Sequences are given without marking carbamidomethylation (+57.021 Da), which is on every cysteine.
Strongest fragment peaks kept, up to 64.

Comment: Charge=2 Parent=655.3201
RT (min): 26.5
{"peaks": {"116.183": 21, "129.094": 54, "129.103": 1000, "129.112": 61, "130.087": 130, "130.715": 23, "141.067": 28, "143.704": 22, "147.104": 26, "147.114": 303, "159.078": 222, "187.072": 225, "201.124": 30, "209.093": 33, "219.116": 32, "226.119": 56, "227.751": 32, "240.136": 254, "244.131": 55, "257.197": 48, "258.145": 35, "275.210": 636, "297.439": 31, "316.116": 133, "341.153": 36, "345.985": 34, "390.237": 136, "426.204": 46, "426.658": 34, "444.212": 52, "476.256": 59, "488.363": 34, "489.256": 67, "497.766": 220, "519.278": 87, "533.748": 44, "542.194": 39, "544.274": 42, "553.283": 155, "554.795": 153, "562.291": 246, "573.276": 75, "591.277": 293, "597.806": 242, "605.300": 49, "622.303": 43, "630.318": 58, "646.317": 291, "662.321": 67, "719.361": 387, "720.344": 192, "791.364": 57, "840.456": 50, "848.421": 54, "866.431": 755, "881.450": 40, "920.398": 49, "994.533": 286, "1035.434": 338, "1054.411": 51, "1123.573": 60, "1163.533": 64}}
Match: DAEKFAEEDKK
Match confidence: 99%
Molecular formula: C56H88N14O22 | Mass error: +4.5 ppm | Cleavages seen: 10 of 10 | Source protein: Endoplasmic reticulum chaperone BiP (HSPA5, P11021) | Taxon: Homo sapiens | Observed mass: 1308.626 Da | Order not fixed by the main ion series: none
Assigned peaks: 129.103 [y1-H2O], 130.087 [y1-NH3], 147.114 [y1], 159.078 [a2], 187.072 [b2], 219.116 [internal-FA], 240.136 [internal-EK-H2O], 244.131 [internal-DK], 257.197 [y2-H2O], 258.145 [internal-EK], 275.210 [y2], 316.116 [b3], 390.237 [y3], 426.204 [b4-H2O], 444.212 [b4], 476.256 [internal-AEKF], 489.256 [y8-NH3 2+], 497.766 [y8 2+], 519.278 [y4], 553.283 [y9-H2O 2+], 562.291 [y9 2+], 573.276 [b5-H2O], 591.277 [b5], 597.806 [y10 2+], 630.318 [y5-H2O], 646.317 [precursor-H2O 2+], 662.321 [b6], 719.361 [y6], 791.364 [b7], 848.421 [y7-H2O], 866.431 [y7], 920.398 [b8], 994.533 [y8], 1035.434 [b9], 1123.573 [y9], 1163.533 [b10]

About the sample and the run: The sample was taken from Homo sapiens. These are HCD spectra.